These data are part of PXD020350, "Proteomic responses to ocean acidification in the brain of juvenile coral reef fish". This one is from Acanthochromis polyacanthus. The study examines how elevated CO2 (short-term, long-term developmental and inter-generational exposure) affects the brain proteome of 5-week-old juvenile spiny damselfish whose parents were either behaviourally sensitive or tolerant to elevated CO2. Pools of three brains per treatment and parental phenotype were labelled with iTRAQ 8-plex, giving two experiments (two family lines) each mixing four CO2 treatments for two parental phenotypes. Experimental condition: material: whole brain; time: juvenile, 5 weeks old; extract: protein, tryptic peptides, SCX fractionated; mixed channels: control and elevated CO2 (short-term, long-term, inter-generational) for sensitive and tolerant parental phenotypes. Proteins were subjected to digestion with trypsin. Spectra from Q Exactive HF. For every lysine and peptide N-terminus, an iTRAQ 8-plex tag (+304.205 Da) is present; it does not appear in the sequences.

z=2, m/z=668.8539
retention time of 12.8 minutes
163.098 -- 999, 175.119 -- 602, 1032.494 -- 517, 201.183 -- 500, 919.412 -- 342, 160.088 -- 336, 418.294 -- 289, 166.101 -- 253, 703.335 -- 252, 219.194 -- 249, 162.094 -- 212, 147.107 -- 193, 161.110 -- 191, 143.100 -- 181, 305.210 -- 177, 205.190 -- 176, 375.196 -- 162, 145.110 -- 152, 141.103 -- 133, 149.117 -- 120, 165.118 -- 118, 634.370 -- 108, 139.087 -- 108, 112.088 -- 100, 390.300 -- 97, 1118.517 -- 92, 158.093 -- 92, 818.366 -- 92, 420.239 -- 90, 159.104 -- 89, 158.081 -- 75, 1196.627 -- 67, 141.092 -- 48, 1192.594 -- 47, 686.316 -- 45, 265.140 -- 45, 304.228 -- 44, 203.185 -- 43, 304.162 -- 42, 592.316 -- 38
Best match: ITDQAEAER, probability 99%
Precursor error: -0.3 ppm
Intensity explained: 32%
Cleavages seen: 6 of 8
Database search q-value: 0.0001
Protein match: Major vault protein (A0A3Q1G904)
Position in protein: 712-720
Taxon: Acanthochromis polyacanthus
Matched peaks:
175.119  y(1)
919.412  y(8)
418.294  b(1)
703.335  y(6)
305.210  intact tag
375.196  y(3)
634.370  b(3)
112.088  R-NH3 immonium
390.300  a(1)
158.093  y(1)-NH3
818.366  y(7)
686.316  y(6)-NH3
304.162  y(2)